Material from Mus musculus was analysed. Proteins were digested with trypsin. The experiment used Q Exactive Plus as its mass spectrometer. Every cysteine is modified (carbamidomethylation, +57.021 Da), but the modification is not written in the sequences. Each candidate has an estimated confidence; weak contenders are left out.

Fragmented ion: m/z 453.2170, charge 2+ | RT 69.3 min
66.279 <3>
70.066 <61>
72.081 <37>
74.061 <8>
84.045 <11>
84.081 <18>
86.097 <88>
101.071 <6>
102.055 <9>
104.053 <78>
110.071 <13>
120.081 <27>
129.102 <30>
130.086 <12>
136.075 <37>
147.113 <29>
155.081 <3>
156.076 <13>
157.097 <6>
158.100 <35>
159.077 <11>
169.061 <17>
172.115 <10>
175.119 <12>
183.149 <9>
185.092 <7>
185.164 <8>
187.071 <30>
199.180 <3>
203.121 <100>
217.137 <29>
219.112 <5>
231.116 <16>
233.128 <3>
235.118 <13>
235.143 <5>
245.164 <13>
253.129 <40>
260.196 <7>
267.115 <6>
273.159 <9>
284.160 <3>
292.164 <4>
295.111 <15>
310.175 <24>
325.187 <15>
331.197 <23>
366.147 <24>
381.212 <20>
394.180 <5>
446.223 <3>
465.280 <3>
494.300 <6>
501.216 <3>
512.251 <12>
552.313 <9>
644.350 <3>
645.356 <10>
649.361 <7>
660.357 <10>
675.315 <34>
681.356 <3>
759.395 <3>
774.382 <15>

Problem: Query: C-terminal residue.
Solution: Lysine, i.e. K.

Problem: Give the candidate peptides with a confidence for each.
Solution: MVYMAYK (99%)

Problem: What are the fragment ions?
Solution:
72.08	imm(V)
84.08	imm(K-NH3)
104.05	imm(M)
129.10	y1-H2O
130.09	y1-NH3
136.08	imm(Y)
147.11	y1
203.12	a2
231.12	b2
292.16	y2-H2O
310.18	y2
366.15	YMA internal
381.21	y3
394.18	b3
512.25	y4
675.32	y5
774.38	y6

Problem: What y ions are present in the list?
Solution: y1, y2, y3, y4, y5 and y6.

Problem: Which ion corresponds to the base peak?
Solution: The peak at m/z 203.121 belongs to a2, i.e. the first 2 residues (MV), charge 1+, minus CO.

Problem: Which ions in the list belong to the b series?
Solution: b2 and b3.

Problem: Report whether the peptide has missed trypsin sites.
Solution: Missed sites: 0.